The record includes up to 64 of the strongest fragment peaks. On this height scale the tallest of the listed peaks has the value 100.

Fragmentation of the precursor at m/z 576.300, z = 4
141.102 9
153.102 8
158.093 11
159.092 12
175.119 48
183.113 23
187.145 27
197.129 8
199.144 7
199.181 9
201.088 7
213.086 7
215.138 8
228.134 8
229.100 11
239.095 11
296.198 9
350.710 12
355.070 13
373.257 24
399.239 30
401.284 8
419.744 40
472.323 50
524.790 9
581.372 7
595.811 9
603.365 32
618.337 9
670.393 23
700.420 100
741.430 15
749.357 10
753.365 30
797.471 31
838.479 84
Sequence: ARDDYKTLINAEDPPMVVVR - 90%
Mods: none
Elemental formula: C100H164N28O32S
Calculated monoisotopic mass: 2301.1787 Da
Bonds covered: 8 of 19
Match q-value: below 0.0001
Neutral mass: 2301.171 Da
Residues the ladder does not order: A1-K6, T7-N10, A11-D13
Fragment annotation: 158.093 = y1-NH3; 175.119 = y1; 187.145 = TL-CO internal; 197.129 = TL-H2O internal; 199.144 = VV internal; 201.088 = AE internal; 213.086 = DP internal; 215.138 = TL internal; 228.134 = IN internal; 229.100 = PM internal; 350.710 = y6(2+); 373.257 = y3; 399.239 = y7(2+); 472.323 = y4; 595.811 = b10(2+); 603.365 = y5; 700.420 = y6; 749.357 = b6; 753.365 = b13(2+); 797.471 = y7

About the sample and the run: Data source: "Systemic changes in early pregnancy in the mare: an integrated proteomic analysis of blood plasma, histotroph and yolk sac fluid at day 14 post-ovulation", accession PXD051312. Species: Equus caballus. The study examines systemic proteome changes in early equine pregnancy by comparing blood plasma from pregnant and non-pregnant Thoroughbred mares at day 14 after ovulation. Plasma results were aligned with proteomes of uterine fluid (histotroph) and conceptus yolk sac fluid from 14-day pregnant mares. The digesting enzyme was trypsin. Fragmentation method: HCD.